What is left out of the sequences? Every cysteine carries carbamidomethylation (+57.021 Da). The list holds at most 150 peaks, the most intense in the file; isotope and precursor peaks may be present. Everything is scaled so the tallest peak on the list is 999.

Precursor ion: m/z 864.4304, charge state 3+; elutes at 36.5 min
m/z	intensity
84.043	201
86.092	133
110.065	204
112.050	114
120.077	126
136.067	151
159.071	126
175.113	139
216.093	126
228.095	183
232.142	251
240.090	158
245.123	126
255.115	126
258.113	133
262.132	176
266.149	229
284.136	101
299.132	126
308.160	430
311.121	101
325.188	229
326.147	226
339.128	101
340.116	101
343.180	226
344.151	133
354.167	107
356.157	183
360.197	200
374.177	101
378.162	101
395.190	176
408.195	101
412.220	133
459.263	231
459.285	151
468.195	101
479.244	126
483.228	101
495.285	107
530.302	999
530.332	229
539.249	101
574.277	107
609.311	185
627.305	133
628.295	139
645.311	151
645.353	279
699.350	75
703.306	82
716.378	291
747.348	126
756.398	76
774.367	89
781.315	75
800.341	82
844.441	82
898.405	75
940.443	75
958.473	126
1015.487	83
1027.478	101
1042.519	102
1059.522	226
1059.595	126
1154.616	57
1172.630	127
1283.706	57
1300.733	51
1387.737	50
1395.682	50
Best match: NPISGSAFNSATGSQLTNQAN[+0.9840]AVQGR, probability 98%
Calculated monoisotopic mass: 2590.2372 Da | Backbone bonds with an ion: 16 of 25 | From protein: Adhesin (alpA, A0PAQ8) | Residues: 279-304 | Order not fixed by the main ion series: N1-I3, G5-A7, N9-G13, S14-Q15
Peak labels: 530.30 is y5+; 308.16 is b3-NH3+; 716.38 is y7+; 232.14 is y2+; 459.26 is y4+; 325.19 is b3+; 326.15 is internal-TNQ-H2O; 343.18 is y3-NH3+; 1059.52 is y10+; 84.04 is immonium Q-NH3; 360.20 is y3+; 609.31 is b7-H2O+; 395.19 is b4-NH3+; 645.31 is y6+; 175.11 is y1+; 628.30 is y6-NH3+; 412.22 is b4+; 627.31 is b7+; 258.11 is internal-AN[+0.9840]A; 344.15 is internal-TNQ; 1172.63 is y11+; 958.47 is y9+; 1042.52 is y10-NH3+; 539.25 is b6-NH3+; 774.37 is b8+; 844.44 is y8+; 756.40 is b8-H2O+; 699.35 is y7-NH3+; 1154.62 is y11-H2O+; 1387.74 is y13+

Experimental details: Conditions of this sample: organism: Helicobacter pylori. The digest was prepared with trypsin.